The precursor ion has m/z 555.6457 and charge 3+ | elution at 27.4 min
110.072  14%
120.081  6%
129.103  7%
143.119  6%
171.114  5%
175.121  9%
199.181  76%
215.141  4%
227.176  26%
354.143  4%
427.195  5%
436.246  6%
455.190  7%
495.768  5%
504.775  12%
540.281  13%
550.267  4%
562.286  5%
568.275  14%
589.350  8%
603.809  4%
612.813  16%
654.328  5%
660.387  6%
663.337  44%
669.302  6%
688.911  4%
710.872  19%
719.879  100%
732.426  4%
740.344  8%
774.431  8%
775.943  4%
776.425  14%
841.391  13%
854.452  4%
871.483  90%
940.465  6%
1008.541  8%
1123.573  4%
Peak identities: 175.12: y1 +R, 589.35: y5, 660.39: y6 +A, 774.43: y7 +N, 871.48: y8 +P, 436.25: y8++, 1008.54: y9 +H, 504.78: y9++, 1123.57: y10 +D, 562.29: y10++, 612.81: y11++ +T, 663.34: y12++ +T, 719.88: y13++ +L, 776.43: y14++ +I, 227.18: b2 +LI, 854.45: y8-NH3, 603.81: y11-H2O++, 654.33: y12-H2O++, 710.87: y13-H2O++, 199.18: a2, 215.14: internal-LT, 354.14: internal-TDH, 455.19: internal-TTDH, 110.07: imm. H, 120.08: imm. F
Peptide call: LILTTDHPNAGPFIR
ID confidence: firm, 99%
Competing matches: n/a
Modifications: none
Molecular formula: C76H121N21O21
Calculated mass: 1663.9046 Da
Share of listed intensity explained: 83%
Bond coverage: 11 of 14
Taxon: Methanococcus maripaludis
Observed mass: 1663.915 Da

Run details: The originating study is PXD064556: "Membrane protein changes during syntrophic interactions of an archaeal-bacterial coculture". The study's record names Nitratidesulfovibrio vulgaris str. Hildenborough and Methanococcus maripaludis S2. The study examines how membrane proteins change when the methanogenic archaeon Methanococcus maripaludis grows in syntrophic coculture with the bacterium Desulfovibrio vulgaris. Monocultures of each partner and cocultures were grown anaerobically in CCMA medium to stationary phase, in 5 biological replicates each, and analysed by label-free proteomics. Conditions of this sample: material: whole cells; medium: CCMA medium, anaerobic, 37 °C; time: stationary phase. Digestion of the proteins employed trypsin. The measurements used Orbitrap Exploris 480 as the mass spectrometer and HCD for fragmentation.